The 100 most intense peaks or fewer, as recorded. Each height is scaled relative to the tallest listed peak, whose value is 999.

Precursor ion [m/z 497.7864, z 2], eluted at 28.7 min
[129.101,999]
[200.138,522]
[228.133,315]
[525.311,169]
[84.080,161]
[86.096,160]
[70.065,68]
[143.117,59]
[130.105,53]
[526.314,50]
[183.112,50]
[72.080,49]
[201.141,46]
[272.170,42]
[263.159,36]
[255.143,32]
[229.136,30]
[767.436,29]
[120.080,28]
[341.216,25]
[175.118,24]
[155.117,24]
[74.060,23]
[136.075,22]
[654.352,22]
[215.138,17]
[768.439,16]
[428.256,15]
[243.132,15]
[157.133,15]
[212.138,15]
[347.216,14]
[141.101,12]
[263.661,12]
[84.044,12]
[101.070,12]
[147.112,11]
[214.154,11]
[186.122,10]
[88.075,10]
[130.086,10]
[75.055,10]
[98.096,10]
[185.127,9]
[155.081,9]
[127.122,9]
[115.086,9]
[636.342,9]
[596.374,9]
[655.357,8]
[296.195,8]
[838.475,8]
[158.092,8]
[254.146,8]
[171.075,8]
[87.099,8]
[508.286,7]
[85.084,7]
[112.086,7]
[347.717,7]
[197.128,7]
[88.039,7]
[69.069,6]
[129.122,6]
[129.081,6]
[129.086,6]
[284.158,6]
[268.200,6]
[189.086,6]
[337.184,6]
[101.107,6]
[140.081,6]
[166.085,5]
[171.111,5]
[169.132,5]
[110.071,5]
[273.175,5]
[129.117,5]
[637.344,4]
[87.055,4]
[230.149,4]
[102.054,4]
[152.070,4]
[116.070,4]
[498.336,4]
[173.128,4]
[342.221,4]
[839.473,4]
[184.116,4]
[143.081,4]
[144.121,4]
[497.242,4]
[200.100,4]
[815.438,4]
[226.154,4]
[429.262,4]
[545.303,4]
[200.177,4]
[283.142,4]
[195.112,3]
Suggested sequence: [Carbamidomethyl]-VAIEPGVPR
Conf.: moderate
Also possible: nothing close
Observed mass: 993.558 Da
Interpreted peaks:
| m/z | ion |
|---|---|
| 70.065 | immonium P |
| 72.080 | immonium V |
| 84.044 | immonium E-H2O |
| 86.096 | immonium L/I |
| 87.099 | immonium L/I M+1 |
| 102.054 | immonium E |
| 112.086 | immonium R-NH3 |
| 129.101 | a1 |
| 155.081 | internal PG |
| 157.133 | internal AI-CO |
| 158.092 | y1-NH3 |
| 169.132 | internal VP-CO |
| 175.118 | y1 |
| 185.127 | internal AI |
| 197.128 | internal VP |
| 200.138 | a2 |
| 201.141 | a2 M+1 |
| 215.138 | internal IE-CO |
| 228.133 | b2 |
| 229.136 | b2 M+1 |
| 243.132 | internal IE |
| 254.146 | internal PGV |
| 255.143 | y2-NH3 |
| 263.159 | y5 2+ |
| 263.661 | y5 2+ M+1 |
| 272.170 | y2 |
| 273.175 | y2 M+1 |
| 341.216 | b3 |
| 342.221 | b3 M+1 |
| 428.256 | y4 |
| 429.262 | y4 M+1 |
| 508.286 | y5-NH3 |
| 525.311 | y5 |
| 526.314 | y5 M+1 |
| 636.342 | y6-H2O |
| 637.344 | y6-H2O M+1 |
| 654.352 | y6 |
| 655.357 | y6 M+1 |
| 767.436 | y7 |
| 768.439 | y7 M+1 |
| 838.475 | y8 |
| 839.473 | y8 M+1 |

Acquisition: The sample: genotype: wild type. Proteins were subjected to digestion with trypsin. The fragmentation method was HCD.